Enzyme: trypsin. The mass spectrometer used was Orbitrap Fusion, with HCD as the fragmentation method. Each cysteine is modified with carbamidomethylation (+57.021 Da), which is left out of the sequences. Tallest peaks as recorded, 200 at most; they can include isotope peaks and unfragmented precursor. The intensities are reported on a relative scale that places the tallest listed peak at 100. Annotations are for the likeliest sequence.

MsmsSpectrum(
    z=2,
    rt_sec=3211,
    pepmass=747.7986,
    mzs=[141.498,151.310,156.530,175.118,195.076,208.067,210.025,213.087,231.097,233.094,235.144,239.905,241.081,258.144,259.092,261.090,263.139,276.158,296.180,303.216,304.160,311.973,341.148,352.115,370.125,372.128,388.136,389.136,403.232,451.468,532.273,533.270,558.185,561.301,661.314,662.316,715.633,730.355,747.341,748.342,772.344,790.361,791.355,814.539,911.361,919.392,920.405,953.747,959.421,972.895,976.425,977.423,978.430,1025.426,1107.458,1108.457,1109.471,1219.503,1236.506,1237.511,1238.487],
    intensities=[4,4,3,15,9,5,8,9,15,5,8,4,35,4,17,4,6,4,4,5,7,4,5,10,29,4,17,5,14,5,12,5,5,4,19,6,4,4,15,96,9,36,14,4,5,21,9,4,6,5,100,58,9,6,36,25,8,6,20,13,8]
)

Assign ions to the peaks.
175.118: y1 | 231.097: a2 | 233.094: internal EM-CO | 241.081: b2-H2O | 259.092: b2 | 261.090: internal EM | 304.160: y2 | 370.125: b3-H2O | 388.136: b3 | 389.136: b3 M+1 | 403.232: y3 | 532.273: y4 | 558.185: b5-H2O | 661.314: y5 | 662.316: y5 M+1 | 772.344: y6-H2O | 790.361: y6 | 919.392: y7 | 976.425: y8 | 977.423: y8 M+1 | 978.430: y8 M+2 | 1107.458: y9 | 1108.457: y9 M+1 | 1236.506: y10 | 1237.511: y10 M+1

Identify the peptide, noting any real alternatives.
EEEMGEEEEVER (confidence 0.99)

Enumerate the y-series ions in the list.
y1, y2, y3, y4, y5, y6, y7, y8, y9 and y10.

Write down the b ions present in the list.
b2 and b3.

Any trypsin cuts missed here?
None present.

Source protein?
Chromodomain-helicase-DNA-binding protein 4 (CHD4, Q14839), residues 1289 to 1300.